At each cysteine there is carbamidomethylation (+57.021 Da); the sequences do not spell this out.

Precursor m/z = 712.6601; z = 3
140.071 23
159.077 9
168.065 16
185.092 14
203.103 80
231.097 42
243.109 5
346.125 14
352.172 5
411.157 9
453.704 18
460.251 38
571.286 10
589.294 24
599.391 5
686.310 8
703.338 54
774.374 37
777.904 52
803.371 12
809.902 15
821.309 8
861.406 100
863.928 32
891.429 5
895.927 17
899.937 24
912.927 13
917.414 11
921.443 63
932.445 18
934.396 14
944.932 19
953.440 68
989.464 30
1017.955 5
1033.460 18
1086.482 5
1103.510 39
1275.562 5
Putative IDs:
1. TEDGDM(ox)RLVNGASANEGRVE (0.99)
Molecular formula: C83H138N28O36S | Calculated monoisotopic mass: 2134.9549 Da | Precursor error: +1.7 ppm | Matched intensity: 86% | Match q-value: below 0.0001 | Source protein: Galectin-3-binding protein (Lgals3bp, Q07797) | Position in protein: 19-38 | Residues the ladder does not order: G4-D5, M6-R7, G17-E20
Annotation:
460.251 y4
589.294 y5
703.338 y6
352.172 y6^2+
774.374 y7
861.406 y8
932.445 y9
989.464 y10
1103.510 y11
809.902 y15^2+
895.927 y17^2+
953.440 y18^2+
1017.955 y19^2+
231.097 b2
346.125 b3
821.309 b7
411.157 b7^2+
934.396 b8
1033.460 b9
1275.562 b12
571.286 y5-H2O
686.310 y6-NH3
1086.482 y11-NH3
777.904 y15-CH4SO^2+
863.928 y17-CH4SO^2+
921.443 y18-CH4SO^2+
944.932 y18-NH3^2+
203.103 a2
159.077 internal-AS
243.109 internal-NGA

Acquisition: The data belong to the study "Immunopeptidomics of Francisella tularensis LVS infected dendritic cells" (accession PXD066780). Undigested sample; no protease applied. The data come from Q Exactive.